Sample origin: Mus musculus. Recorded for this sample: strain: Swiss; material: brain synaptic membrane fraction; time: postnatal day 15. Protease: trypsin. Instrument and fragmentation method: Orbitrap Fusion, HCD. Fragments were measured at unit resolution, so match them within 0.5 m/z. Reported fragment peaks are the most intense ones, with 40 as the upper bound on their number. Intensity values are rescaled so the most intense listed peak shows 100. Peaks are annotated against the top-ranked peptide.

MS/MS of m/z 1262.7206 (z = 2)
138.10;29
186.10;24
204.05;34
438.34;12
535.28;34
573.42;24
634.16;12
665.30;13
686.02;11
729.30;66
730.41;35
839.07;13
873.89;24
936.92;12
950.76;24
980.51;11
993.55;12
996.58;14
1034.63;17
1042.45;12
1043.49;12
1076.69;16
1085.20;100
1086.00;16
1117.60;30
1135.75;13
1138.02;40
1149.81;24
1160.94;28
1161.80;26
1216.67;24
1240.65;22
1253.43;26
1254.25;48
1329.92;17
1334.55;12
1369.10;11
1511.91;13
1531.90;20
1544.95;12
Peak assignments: 573.42 [y6]; 665.30 [y13²⁺ or b6]; 993.55 [b9]; 1076.69 [b10-H2O]; 1085.20 [y21²⁺]; 1117.60 [y11]; 1149.81 [y22²⁺]; 1216.67 [y12]; 1329.92 [y13]; 1531.90 [y15]
Rank 1: LLEPLVTQVTTLVNTSNKGPSGKK
Assignment confidence: high, 90%
Modified residues: none
Chemical formula: C111H194N30O36
Intensity explained: 30%
Bond coverage: 7 of 23
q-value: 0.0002
Organism: Mus musculus